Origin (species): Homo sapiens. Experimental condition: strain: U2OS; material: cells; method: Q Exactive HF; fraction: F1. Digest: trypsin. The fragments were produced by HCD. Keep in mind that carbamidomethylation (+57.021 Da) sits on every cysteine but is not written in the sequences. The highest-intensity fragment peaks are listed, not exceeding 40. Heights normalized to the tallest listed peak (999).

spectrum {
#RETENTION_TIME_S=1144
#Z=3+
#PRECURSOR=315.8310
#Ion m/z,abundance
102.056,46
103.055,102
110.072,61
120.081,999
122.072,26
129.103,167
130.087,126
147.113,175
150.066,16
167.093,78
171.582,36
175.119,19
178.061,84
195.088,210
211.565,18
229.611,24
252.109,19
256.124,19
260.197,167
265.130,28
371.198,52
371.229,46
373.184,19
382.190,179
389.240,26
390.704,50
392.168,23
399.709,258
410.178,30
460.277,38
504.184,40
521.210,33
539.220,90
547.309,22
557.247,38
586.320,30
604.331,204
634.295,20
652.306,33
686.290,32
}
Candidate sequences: {"FGHGSAELK": 0.99}
Modifications: none
Calculated mass: 944.4716 Da
Precursor error: -0.4 ppm
Species: Homo sapiens
Order not shown by the fragments: none
Peak assignments:
- 102.056: imm. E
- 110.072: imm. H
- 120.081: imm. F
- 129.103: y1-H2O
- 130.087: y1-NH3
- 147.113: y1
- 167.093: internal GH-CO
- 171.582: b3^2+
- 195.088: internal GH
- 252.109: internal GHG
- 260.197: y2
- 371.198: y7^2+
- 371.229: y3-H2O
- 389.240: y3
- 390.704: y8-H2O^2+
- 399.709: y8^2+
- 460.277: y4
- 547.309: y5
- 557.247: b6
- 586.320: y6-H2O
- 604.331: y6
- 686.290: b7